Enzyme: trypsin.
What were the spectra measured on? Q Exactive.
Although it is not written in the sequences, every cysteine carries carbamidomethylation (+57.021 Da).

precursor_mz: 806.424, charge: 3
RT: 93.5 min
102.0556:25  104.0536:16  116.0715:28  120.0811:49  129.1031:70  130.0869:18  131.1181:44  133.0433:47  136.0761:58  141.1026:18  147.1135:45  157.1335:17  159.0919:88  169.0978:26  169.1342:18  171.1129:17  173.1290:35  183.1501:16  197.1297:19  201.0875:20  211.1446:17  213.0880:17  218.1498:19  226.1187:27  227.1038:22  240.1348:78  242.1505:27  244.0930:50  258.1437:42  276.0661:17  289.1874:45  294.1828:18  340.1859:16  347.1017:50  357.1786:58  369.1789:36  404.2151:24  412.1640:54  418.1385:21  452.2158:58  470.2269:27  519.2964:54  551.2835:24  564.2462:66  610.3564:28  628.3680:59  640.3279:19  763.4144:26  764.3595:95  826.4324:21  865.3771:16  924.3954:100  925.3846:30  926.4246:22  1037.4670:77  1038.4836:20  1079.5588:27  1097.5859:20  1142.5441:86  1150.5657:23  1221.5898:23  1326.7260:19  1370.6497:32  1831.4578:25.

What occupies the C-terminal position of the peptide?
Lysine (K).

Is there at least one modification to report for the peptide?
No.

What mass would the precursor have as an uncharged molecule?
Applying (m/z − 1.00728) × 3 yields 2416.250 Da.

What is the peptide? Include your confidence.
  EKLSGIPAAETVALLCSICDAAK [0.99]

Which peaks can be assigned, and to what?
| m/z | ion |
|---|---|
| 924.3954 | y8 |
| 764.3595 | y7 |
| 240.1348 | b2-H2O |
| 1037.4670 | y9 |
| 129.1031 | y1-H2O |
| 564.2462 | y5 |
| 628.3680 | b6 |
| 347.1017 | int CDA |
| 133.0433 | Imm-C(cam) |
| 147.1135 | y1 |
| 289.1874 | y3 |
| 258.1437 | b2 |
| 369.1789 | int PAAE |
| 610.3564 | b6-H2O |
| 470.2269 | int PAAET |
| 1079.5588 | b11-H2O |
| 102.0556 | a1 |
| 404.2151 | y4 |
| 1221.5898 | y11 |
| 1150.5657 | y10 |
| 418.1385 | int CDAA |
| 1097.5859 | b11 |
| 218.1498 | y2 |
| 130.0869 | y1-NH3 |

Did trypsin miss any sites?
1 left uncut: after K2.

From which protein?
Zn-dependent protease (HMPREF9195_00437, A0AA87NUG7, Treponema medium), residues 114 to 136.